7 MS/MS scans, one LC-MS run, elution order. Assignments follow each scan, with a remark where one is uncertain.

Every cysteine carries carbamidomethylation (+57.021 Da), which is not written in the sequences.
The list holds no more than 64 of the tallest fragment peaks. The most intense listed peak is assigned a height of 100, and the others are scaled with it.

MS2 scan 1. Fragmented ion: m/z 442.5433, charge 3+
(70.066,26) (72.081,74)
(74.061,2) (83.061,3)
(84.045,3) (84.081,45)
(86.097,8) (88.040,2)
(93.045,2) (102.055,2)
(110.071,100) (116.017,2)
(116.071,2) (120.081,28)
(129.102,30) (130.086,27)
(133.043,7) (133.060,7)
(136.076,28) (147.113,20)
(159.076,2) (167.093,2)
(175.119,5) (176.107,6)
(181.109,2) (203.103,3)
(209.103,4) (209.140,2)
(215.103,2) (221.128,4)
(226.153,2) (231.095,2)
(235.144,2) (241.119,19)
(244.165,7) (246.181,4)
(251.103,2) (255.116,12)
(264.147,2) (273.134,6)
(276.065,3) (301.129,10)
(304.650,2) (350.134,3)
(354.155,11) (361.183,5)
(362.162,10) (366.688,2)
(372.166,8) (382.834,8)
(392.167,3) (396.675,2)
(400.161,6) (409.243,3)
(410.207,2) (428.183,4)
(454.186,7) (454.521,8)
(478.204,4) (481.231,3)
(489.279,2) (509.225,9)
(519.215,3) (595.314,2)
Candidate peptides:
- FTEEGCLKGER | 90%
Mods: only the fixed ones
Elemental formula: C55H88N16O20S
Precursor error: -0.1 ppm
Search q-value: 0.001
Peak identities:
mz,ion
84.081,immonium K-NH3
120.081,immonium F
86.097,immonium L/I
133.043,immonium C(cam)
361.183,y3
175.119,y1
221.128,a2
84.045,immonium E-H2O
489.279,y4
74.061,immonium T
410.207,y7^2+
102.055,immonium E

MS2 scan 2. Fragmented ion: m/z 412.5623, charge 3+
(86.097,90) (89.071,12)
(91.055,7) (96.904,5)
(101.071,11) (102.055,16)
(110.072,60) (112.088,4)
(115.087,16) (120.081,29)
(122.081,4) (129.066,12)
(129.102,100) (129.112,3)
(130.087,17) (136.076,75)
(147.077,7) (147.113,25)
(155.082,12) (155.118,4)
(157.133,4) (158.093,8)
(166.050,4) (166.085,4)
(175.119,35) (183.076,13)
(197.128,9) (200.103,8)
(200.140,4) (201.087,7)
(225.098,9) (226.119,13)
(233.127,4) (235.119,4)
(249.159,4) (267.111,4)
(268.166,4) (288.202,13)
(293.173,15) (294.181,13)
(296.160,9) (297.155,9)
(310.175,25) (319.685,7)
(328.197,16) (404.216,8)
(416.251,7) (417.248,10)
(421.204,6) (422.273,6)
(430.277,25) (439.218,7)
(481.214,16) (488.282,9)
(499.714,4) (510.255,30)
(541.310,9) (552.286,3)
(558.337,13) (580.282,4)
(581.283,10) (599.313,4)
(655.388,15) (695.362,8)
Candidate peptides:
- HSQAGVPQAIAR picked at isotope +1 | 80%
Peak identities:
mz,ion
86.097,immonium L/I
110.072,immonium H
175.119,y1
430.277,y4
328.197,y6^2+
481.214,b5
655.388,y6
558.337,y5
101.071,immonium Q
581.283,b6 iso1
541.310,y5-NH3
225.098,b2
297.155,internal PQA
158.093,y1-NH3
319.685,y6-NH3^2+
580.282,b6
112.088,immonium R-NH3
552.286,a6
129.112,immonium R

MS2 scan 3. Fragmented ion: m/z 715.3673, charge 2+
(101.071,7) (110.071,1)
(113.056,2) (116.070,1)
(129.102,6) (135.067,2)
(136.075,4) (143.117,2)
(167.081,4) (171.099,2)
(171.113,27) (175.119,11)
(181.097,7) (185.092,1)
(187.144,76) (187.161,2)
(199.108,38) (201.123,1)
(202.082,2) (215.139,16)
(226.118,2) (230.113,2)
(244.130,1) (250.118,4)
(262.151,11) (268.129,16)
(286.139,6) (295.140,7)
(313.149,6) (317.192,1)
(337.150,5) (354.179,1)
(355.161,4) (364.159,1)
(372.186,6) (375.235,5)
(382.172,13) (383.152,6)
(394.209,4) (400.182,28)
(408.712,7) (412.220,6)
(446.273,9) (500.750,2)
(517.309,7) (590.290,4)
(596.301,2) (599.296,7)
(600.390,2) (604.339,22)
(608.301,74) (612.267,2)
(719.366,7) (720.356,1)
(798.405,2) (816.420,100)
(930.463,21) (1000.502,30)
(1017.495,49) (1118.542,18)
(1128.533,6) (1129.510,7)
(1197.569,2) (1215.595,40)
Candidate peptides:
- TLPTSNPDSAAISR | 99%
Mods: none
Elemental formula: C59H100N18O23
Precursor error: -0.6 ppm
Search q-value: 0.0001
Peak identities:
mz,ion
816.420,y8
187.144,a2
608.301,y12^2+
1017.495,y10
1215.595,y12
199.108,internal PT
400.182,internal PTSN
171.113,internal PT-CO
604.339,y6
930.463,y9
1118.542,y11
268.129,internal PTS-H2O
215.139,b2
175.119,y1
262.151,y2
446.273,y4
599.296,y12-H2O^2+
181.097,internal PT-H2O
719.366,y7
408.712,y8^2+
517.309,y5
286.139,internal PTS
375.235,y3
230.113,internal SAA
596.301,b6-H2O
798.405,y8-H2O
202.082,internal SN
201.123,internal IS

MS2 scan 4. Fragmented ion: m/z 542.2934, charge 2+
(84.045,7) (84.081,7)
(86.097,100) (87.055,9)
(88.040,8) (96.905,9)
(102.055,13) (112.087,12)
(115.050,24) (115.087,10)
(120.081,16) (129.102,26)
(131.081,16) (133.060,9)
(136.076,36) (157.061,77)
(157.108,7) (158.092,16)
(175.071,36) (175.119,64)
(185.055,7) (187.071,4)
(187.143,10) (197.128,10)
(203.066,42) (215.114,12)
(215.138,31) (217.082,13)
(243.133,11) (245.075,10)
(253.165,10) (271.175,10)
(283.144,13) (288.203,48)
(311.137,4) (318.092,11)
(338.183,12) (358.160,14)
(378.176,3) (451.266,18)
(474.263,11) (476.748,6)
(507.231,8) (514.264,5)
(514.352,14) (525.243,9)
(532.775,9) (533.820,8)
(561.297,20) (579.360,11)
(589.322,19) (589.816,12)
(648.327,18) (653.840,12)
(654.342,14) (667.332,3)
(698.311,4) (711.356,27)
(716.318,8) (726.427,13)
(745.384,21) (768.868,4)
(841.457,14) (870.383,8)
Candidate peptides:
- LEDFKIYR | 99%
Mods: none
Elemental formula: C51H78N12O14
Precursor error: -3.5 ppm
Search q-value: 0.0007
Peak identities:
mz,ion
86.097,immonium L/I
175.119,y1
136.076,immonium Y
215.138,a2
451.266,y3
158.092,y1-NH3
120.081,immonium F
358.160,b3
841.457,y6
726.427,y5
102.055,immonium E
338.183,y2
112.087,immonium R-NH3
243.133,b2
579.360,y4
88.040,immonium D
84.045,immonium E-H2O
84.081,immonium K-NH3
157.108,y1-H2O
476.748,y7-H2O^2+
Likely interfering peptide: SDDELRYPSSGELR, charge 3, m/z 541.92; its peaks: b2 203.066, y2 288.203, b3 318.092, y4 474.263, y5 561.297, y6 648.327, b6 716.318, y7 745.384

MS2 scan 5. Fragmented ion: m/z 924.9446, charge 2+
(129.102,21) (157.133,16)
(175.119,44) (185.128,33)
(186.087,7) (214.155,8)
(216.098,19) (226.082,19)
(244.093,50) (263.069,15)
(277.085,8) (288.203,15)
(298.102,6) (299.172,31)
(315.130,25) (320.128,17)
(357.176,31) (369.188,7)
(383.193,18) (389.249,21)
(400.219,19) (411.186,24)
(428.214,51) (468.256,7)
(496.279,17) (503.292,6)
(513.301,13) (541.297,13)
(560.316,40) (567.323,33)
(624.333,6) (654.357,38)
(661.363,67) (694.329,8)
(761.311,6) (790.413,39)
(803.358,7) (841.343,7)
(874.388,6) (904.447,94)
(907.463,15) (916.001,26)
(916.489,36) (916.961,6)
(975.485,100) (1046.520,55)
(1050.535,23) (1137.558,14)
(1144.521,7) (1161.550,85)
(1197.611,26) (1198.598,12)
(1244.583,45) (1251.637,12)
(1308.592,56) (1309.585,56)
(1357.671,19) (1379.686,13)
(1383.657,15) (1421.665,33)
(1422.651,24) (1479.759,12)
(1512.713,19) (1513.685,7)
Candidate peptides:
- LANELM[+15.9949]DAANETGNTIR | 99%
Mods: oxidation on M6
Elemental formula: C74H125N23O30S
Precursor error: +3.4 ppm
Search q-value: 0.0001
Peak identities:
mz,ion
975.485,y9
904.447,y8
1161.550,y11
661.363,y6
1309.585,y12 iso1
1308.592,y12
1046.520,y10
428.214,b4
244.093,internal NE
1244.583,y12-CH4SO
175.119,y1
560.316,y5
790.413,y7
185.128,b2
1421.665,y13
299.172,b3
357.176,internal NEL
315.130,internal ANE
411.186,b4-NH3
389.249,y3
226.082,internal NE-H2O
400.219,a4
1357.671,y13-CH4SO
216.098,internal NT
157.133,a2
263.069,internal M[+15.9949]D
288.203,y2
541.297,b5
513.301,a5
186.087,internal AN
1144.521,y11-NH3
803.358,b7
624.333,b6-CH4SO
503.292,y4
874.388,b8

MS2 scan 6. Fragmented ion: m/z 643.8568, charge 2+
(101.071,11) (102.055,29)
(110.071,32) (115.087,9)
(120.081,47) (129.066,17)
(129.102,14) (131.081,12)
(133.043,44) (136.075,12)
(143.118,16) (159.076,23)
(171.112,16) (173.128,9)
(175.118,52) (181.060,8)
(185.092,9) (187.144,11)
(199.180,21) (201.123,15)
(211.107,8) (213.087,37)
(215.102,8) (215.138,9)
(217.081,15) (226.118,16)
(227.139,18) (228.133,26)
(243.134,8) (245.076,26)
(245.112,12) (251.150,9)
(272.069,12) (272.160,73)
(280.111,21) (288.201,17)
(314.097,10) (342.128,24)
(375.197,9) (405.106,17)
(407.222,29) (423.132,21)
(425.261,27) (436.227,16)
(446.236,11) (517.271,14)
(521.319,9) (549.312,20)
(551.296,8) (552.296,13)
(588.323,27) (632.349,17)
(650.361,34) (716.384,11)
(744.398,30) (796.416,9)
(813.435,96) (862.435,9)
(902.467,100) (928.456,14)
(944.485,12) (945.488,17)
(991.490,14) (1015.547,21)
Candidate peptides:
- SALISAVQAAAER | 99%
Mods: none
Elemental formula: C54H95N17O19
Precursor error: +0.0 ppm
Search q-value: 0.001
Peak identities:
mz,ion
902.467,y9
272.160,b3
175.118,y1
744.398,y7
102.055,immonium E
159.076,b2
1015.547,y10
517.271,y5
131.081,a2
446.236,y4
101.071,immonium Q
375.197,y3

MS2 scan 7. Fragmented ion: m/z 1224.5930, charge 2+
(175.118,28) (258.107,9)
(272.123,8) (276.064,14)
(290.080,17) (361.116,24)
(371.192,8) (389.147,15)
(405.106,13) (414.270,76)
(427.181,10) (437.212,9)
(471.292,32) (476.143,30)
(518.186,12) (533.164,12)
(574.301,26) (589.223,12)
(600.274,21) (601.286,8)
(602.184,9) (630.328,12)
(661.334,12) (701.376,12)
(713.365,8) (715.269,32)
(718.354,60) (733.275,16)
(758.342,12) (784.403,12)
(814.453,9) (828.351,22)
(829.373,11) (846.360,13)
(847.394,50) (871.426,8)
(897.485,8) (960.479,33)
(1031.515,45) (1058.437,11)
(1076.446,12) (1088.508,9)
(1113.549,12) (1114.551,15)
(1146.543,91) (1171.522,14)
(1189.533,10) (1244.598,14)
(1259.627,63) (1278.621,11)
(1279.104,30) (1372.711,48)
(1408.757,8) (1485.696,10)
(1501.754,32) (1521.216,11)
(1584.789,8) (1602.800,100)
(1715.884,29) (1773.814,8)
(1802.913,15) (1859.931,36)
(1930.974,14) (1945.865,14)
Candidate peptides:
- IDCEAGSITELIDALEGSCPGIK | 90%
Mods: only the fixed ones
Elemental formula: C102H170N26O39S2
Precursor error: +6.3 ppm
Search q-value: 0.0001
Peak identities:
mz,ion
1602.800,y15
1146.543,y11
414.270,y4
1259.627,y12
718.354,y7
847.394,y8
1372.711,y13
1031.515,y10
1859.931,y18
960.479,y9
715.269,b7-H2O
1501.754,y14
476.143,internal DCEA
1715.884,y16
574.301,y5
361.116,internal CEA
828.351,b8-H2O
290.080,internal CE
733.275,b7
1802.913,y17
389.147,b3
1171.522,b11-H2O
1930.974,y19
276.064,internal DC
405.106,internal DCE
846.360,b8
1076.446,b10
661.334,y6
518.186,b4
589.223,b5
1058.437,b10-H2O
1189.533,b11
258.107,internal EAG
1584.789,y15-H2O
371.192,internal ALEG

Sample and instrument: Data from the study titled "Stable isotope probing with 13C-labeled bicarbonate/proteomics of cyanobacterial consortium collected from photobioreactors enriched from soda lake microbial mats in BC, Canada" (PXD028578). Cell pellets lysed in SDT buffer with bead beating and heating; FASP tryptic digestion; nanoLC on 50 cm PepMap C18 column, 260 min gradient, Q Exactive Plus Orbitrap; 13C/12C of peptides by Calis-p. Sample details: organism: cyanobacterial consortium (Candidatus Phormidium alkaliphilum with heterotrophic bacteria); material: cell pellet; treatment: 13C-bicarbonate (2% 13C); setting: stirred photobioreactor, 16:8 h light:dark. The peptides result from digestion with trypsin. The method of fragmentation was HCD.